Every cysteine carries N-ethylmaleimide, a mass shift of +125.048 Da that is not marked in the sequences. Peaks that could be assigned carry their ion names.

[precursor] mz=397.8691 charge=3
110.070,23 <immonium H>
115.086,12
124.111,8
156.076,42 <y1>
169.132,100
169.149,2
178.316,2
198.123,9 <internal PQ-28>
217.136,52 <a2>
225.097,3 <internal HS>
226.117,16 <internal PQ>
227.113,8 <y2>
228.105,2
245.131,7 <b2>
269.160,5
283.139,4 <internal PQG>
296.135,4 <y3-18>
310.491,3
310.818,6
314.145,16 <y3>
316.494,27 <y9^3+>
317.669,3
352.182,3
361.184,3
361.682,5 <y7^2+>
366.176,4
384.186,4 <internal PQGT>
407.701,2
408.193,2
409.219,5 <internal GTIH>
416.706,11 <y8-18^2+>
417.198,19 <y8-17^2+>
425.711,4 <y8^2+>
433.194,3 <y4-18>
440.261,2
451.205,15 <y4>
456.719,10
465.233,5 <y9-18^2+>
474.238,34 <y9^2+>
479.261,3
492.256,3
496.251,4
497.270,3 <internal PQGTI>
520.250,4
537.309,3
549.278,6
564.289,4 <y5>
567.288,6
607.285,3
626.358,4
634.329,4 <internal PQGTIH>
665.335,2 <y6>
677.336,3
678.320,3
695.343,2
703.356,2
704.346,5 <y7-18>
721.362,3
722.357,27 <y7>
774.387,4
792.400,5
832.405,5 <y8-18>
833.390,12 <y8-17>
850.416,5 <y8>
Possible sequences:
  LMPQGTIHSAH [0.99]
Calculated monoisotopic mass: 1190.5866 Da | Precursor error: -1.0 ppm | Intensity explained: 63% | Backbone bonds with an ion: 9 of 10 | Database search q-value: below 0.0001 | Measured neutral mass: 1190.585 Da | Peptide ends: one end was not made by the enzyme

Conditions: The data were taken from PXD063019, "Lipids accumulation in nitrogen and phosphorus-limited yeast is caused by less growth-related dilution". Species in the dataset: Yarrowia lipolytica and Rhodotorula toruloides. The sample: strain: IFO0880; material: cells; method: label-free data-dependent acquisition, Orbitrap Fusion Lumos. Peptides were produced with trypsin as the protease. The peptide ions were fragmented by HCD.